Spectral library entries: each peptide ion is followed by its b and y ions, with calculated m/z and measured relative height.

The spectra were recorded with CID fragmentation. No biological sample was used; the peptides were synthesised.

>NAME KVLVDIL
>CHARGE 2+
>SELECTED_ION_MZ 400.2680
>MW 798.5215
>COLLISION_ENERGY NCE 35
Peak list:
[132.102, 190] "y(1)"
[228.171, 10] "b(2)"
[245.186, 80] "y(2)"
[334.721, 90] "b(6)++"
[341.255, 70] "b(3)"
[360.213, 110] "y(3)"
[440.323, 190] "b(4)"
[459.281, 70] "y(4)"
[555.350, 160] "b(5)"
[572.365, 30] "y(5)"
[668.434, 999] "b(6)"
END

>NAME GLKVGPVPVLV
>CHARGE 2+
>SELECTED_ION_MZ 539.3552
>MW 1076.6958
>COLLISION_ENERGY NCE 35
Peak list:
[231.170, 100] "y(2)"
[299.208, 30] "b(3)"
[374.739, 10] "b(8)++"
[398.276, 80] "b(4)"
[424.274, 90] "b(9)++"
[427.292, 460] "y(4)"
[454.302, 90] "y(9)++"
[455.298, 70] "b(5)"
[480.816, 999] "b(10)++"
[510.844, 60] "y(10)++"
[526.360, 30] "y(5)"
[623.413, 70] "y(6)"
[651.419, 470] "b(7)"
[680.434, 90] "y(7)"
[748.472, 20] "b(8)"
[779.503, 200] "y(8)"
[847.540, 280] "b(9)"
[907.598, 70] "y(9)"
[960.624, 60] "b(10)"
END

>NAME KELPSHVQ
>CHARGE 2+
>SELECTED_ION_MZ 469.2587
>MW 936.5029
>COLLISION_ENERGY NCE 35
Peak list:
[147.076, 250] "y(1)"
[246.145, 300] "y(2)"
[258.145, 120] "b(2)"
[284.148, 60] "y(5)++"
[340.690, 20] "y(6)++"
[346.690, 340] "b(6)++"
[371.229, 430] "b(3)"
[383.204, 70] "y(3)"
[396.224, 330] "b(7)++"
[405.211, 70] "y(7)++"
[470.236, 20] "y(4)"
[555.314, 60] "b(5)"
[567.289, 999] "y(5)"
[680.373, 729] "y(6)"
[692.373, 410] "b(6)"
[791.441, 959] "b(7)"
[809.415, 709] "y(7)"
END

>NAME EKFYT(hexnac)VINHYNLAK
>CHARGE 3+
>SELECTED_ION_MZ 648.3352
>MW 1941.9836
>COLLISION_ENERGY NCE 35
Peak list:
[218.150, 10] "y(2)"
[223.142, 10] "y(4)++"
[258.145, 40] "b(2)"
[331.234, 10] "y(3)"
[373.203, 30] "y(6)++"
[405.213, 70] "b(3)"
[430.225, 40] "y(7)++"
[445.277, 50] "y(4)"
[486.767, 30] "y(8)++"
[536.301, 60] "y(9)++"
[568.277, 20] "b(4)"
[599.803, 20] "b(8)++"
[608.340, 100] "y(5)"
[668.333, 150] "b(9)++"
[688.364, 50] "y(10)++"
[745.399, 70] "y(6)"
[769.896, 100] "y(11)++"
[806.886, 50] "b(11)++"
[843.430, 999] "y(12)++"
[859.442, 150] "y(7)"
[898.946, 70] "b(13)++"
[907.478, 20] "y(13)++"
[972.526, 130] "y(8)"
[1071.595, 40] "y(9)"
[1335.658, 40] "b(9)"
END

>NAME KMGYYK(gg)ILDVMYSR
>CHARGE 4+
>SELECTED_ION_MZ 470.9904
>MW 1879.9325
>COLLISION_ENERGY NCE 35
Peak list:
[175.119, 20] "y(1)"
[213.111, 80] "y(3)++"
[262.151, 110] "y(2)"
[278.631, 170] "y(4)++"
[322.149, 10] "b(5)++"
[328.165, 50] "y(5)++"
[371.204, 30] "b(8)+++"
[385.679, 50] "y(6)++"
[409.546, 40] "b(9)+++"
[413.557, 30] "y(9)+++"
[425.214, 999] "y(3)"
[442.221, 290] "y(7)++"
[443.218, 220] "b(6)++"
[480.228, 60] "b(4)"
[486.249, 100] "b(11)+++"
[498.763, 100] "y(8)++"
[499.760, 120] "b(7)++"
[540.604, 30] "b(12)+++"
[541.273, 40] "y(12)+++"
[556.255, 380] "y(4)"
[569.614, 20] "b(13)+++"
[584.953, 60] "y(13)+++"
[613.816, 250] "b(9)++"
[619.832, 120] "y(9)++"
[643.291, 30] "b(5)"
[655.323, 30] "y(5)"
[663.350, 979] "b(10)++"
[701.363, 10] "y(10)++"
[728.870, 180] "b(11)++"
[770.350, 20] "y(6)"
[810.402, 10] "b(12)++"
END

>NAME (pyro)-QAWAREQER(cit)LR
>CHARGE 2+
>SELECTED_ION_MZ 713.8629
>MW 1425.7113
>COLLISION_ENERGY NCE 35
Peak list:
[288.203, 250] "y(2)"
[351.698, 30] "y(5)++"
[369.156, 140] "b(3)"
[416.220, 10] "y(6)++"
[427.201, 20] "b(7)++"
[440.193, 110] "b(4)"
[445.288, 320] "y(3)"
[491.723, 40] "b(8)++"
[529.789, 50] "y(8)++"
[570.265, 60] "b(9)++"
[574.331, 70] "y(4)"
[596.294, 340] "b(5)"
[622.828, 110] "y(9)++"
[626.807, 50] "b(10)++"
[702.389, 300] "y(5)"
[725.337, 290] "b(6)"
[831.432, 220] "y(6)"
[853.395, 210] "b(7)"
[982.438, 999] "b(8)"
[987.533, 10] "y(7)"
[1139.523, 100] "b(9)"
[1244.649, 20] "y(9)"
[1252.607, 200] "b(10)"
END

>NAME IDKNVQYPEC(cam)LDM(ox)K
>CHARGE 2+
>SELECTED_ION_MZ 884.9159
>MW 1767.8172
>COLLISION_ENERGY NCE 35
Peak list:
[294.148, 195] "y(2)"
[357.213, 33] "b(3)"
[409.175, 33] "y(3)"
[454.696, 22] "y(7)++"
[471.256, 76] "b(4)"
[522.259, 22] "y(4)"
[536.228, 11] "y(8)++"
[570.325, 195] "b(5)"
[680.832, 43] "b(11)++"
[682.290, 130] "y(5)"
[698.383, 239] "b(6)"
[706.813, 22] "y(11)++"
[770.860, 369] "y(12)++"
[811.332, 22] "y(6)"
[811.863, 43] "b(13)++"
[828.374, 43] "y(13)++"
[861.446, 662] "b(7)"
[908.385, 999] "y(7)"
[958.499, 22] "b(8)"
[1071.448, 532] "y(8)"
[1087.542, 98] "b(9)"
[1199.507, 239] "y(9)"
[1247.573, 76] "b(10)"
[1298.576, 130] "y(10)"
[1360.657, 76] "b(11)"
[1412.618, 152] "y(11)"
[1475.683, 521] "b(12)"
[1622.719, 11] "b(13)"
END

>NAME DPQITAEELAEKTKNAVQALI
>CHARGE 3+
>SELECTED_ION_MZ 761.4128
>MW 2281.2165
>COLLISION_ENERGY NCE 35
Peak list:
[245.186, 32] "y(2)"
[341.146, 63] "b(3)"
[444.282, 32] "y(4)"
[454.230, 111] "b(4)"
[543.350, 32] "y(5)"
[555.277, 48] "b(5)"
[607.859, 32] "y(11)++"
[614.387, 48] "y(6)"
[626.314, 48] "b(6)"
[643.377, 63] "y(12)++"
[663.333, 32] "b(12)++"
[699.919, 63] "y(13)++"
[713.857, 63] "b(13)++"
[728.430, 63] "y(7)"
[777.904, 16] "b(14)++"
[828.962, 32] "y(15)++"
[834.926, 32] "b(15)++"
[856.525, 16] "y(8)"
[864.481, 127] "y(16)++"
[870.444, 79] "b(16)++"
[884.400, 79] "b(8)"
[915.004, 602] "y(17)++"
[919.978, 190] "b(17)++"
[957.573, 32] "y(9)"
[971.546, 270] "y(18)++"
[984.008, 222] "b(18)++"
[997.484, 79] "b(9)"
[1019.526, 999] "b(19)++"
[1035.576, 111] "y(19)++"
[1068.521, 95] "b(10)"
[1076.068, 492] "b(20)++"
[1085.668, 32] "y(10)"
[1197.563, 63] "b(11)"
END

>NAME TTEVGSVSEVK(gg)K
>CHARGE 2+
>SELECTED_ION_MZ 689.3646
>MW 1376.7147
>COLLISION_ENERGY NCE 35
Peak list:
[203.103, 20] "b(2)"
[332.145, 130] "b(3)"
[389.251, 150] "y(2)"
[431.214, 90] "b(4)"
[474.261, 20] "y(8)++"
[488.235, 180] "b(5)"
[523.796, 50] "y(9)++"
[575.267, 40] "b(6)"
[588.317, 190] "y(10)++"
[617.362, 140] "y(4)"
[638.841, 150] "y(11)++"
[674.336, 60] "b(7)"
[704.394, 689] "y(5)"
[761.368, 10] "b(8)"
[803.462, 240] "y(6)"
[890.410, 300] "b(9)"
[947.516, 999] "y(8)"
[989.479, 30] "b(10)"
[1046.584, 320] "y(9)"
[1175.627, 110] "y(10)"
[1231.616, 120] "b(11)"
END

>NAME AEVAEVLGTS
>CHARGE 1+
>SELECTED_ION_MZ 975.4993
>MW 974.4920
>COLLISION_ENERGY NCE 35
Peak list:
[300.155, 20] "b(3)"
[371.193, 20] "b(4)"
[377.203, 60] "y(4)"
[476.271, 30] "y(5)"
[500.235, 60] "b(5)"
[599.304, 400] "b(6)"
[605.314, 20] "y(6)"
[676.351, 30] "y(7)"
[712.388, 390] "b(7)"
[769.409, 290] "b(8)"
[775.420, 20] "y(8)"
[870.457, 999] "b(9)"
END